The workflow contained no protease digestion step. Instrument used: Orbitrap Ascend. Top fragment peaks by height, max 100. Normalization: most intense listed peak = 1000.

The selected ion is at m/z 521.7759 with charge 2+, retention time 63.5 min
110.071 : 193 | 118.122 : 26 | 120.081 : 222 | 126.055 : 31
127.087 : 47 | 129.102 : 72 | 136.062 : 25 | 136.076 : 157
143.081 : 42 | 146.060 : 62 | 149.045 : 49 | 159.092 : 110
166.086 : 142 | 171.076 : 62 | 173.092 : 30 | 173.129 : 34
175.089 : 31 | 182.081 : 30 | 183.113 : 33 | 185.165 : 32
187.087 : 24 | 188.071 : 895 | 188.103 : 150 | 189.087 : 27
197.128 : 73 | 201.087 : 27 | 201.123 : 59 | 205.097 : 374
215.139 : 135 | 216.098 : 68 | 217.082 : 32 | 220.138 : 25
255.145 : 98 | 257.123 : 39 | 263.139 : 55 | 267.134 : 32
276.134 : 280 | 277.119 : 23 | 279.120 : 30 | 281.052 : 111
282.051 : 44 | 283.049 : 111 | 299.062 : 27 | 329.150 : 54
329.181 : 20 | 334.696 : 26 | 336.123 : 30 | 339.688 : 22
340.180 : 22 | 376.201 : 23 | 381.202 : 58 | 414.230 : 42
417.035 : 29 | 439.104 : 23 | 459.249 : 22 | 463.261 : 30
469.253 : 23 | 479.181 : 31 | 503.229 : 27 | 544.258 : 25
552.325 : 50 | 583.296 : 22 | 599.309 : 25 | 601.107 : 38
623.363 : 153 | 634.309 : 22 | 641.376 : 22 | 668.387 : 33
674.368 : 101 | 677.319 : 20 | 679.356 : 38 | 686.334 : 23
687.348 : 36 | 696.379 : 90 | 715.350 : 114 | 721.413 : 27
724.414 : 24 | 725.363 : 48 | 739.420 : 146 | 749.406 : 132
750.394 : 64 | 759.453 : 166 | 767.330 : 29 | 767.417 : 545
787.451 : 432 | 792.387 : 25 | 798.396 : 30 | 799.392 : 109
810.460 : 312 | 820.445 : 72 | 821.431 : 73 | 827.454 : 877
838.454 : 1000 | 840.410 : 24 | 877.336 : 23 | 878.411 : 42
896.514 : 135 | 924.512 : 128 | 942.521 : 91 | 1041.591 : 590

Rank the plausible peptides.
1. NTPRNLAAW - very high, 99%

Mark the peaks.
205.097	y1
276.134	y2
827.454	y7
414.230	y7^2
216.098	b2
469.253	b4
583.296	b5
696.379	b6
767.417	b7
838.454	b8
187.087	y1-H2O
679.356	b6-NH3
339.688	b6-H2O^2
340.180	b6-NH3^2
749.406	b7-H2O
750.394	b7-NH3
820.445	b8-H2O
821.431	b8-NH3
188.103	a2
668.387	a6
739.420	a7
810.460	a8
552.325	internal-PRNLA
623.363	internal-PRNLAA
159.092	immonium W

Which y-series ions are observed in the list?
y1, y2 and y7.

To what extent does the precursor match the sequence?
The mass error is +1.6 ppm, as the calculated m/z is 521.7751.

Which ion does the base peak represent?
The ion at m/z 838.454 is b8, corresponding to the first 8 residues (NTPRNLAA), charge 1+.